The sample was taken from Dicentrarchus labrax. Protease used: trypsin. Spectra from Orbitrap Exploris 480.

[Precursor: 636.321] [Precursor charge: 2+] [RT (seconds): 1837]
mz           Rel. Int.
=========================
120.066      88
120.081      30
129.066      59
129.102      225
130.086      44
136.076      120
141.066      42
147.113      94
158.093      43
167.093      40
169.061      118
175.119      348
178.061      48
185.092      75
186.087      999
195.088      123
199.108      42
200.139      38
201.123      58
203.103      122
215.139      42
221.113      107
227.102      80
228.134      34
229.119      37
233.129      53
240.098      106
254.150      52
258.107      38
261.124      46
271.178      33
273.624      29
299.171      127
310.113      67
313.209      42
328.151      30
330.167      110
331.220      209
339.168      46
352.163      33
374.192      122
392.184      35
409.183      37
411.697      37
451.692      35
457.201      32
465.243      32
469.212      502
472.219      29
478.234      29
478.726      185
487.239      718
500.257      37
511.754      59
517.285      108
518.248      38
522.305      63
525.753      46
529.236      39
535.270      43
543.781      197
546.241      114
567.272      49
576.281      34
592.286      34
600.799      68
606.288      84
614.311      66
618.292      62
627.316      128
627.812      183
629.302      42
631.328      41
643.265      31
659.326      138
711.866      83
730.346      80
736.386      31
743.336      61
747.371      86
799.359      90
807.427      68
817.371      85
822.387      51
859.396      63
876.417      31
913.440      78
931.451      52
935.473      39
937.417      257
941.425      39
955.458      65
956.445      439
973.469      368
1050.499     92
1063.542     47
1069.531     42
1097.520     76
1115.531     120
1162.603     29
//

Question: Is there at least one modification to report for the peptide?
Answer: None.

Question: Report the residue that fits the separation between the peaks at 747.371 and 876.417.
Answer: The spacing of 129.046 matches glutamate (E), whose residue mass is 129.043.

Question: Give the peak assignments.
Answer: y1 (175.119), y2 (331.220), y4 (517.285), y6 (747.371), y6^2 (374.192), y7 (876.417), y8 (973.469), y8^2 (487.239), y9^2 (543.781), y10^2 (600.799), b2 (186.087), b3 (299.171), b9 (941.425), b10 (1097.520), y2-H2O (313.209), y4-NH3 (500.257), y5-NH3 (629.302), y6-NH3 (730.346), y7-NH3 (859.396), y8-H2O (955.458), y8-NH3 (956.445), y8-H2O^2 (478.234), y8-NH3^2 (478.726), y9-NH3 (1069.531), y9-NH3^2 (535.270), y10-NH3^2 (592.286), b2-NH3 (169.061), a2 (158.093), a3 (271.178), precursor-H2O^2 (627.316), precursor-NH3^2 (627.812), internal PE-CO (199.108), internal NL-CO (200.139), internal PE (227.102), internal NL (228.134), internal PET (328.151), internal EGER (472.219)

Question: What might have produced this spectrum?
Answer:
- ANLPETEGERR (confidence 0.99)

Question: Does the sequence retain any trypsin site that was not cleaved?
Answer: 1, on the C-terminal side of R10.

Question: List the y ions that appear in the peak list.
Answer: y1, y2, y4, y6, y7, y8, y9 and y10.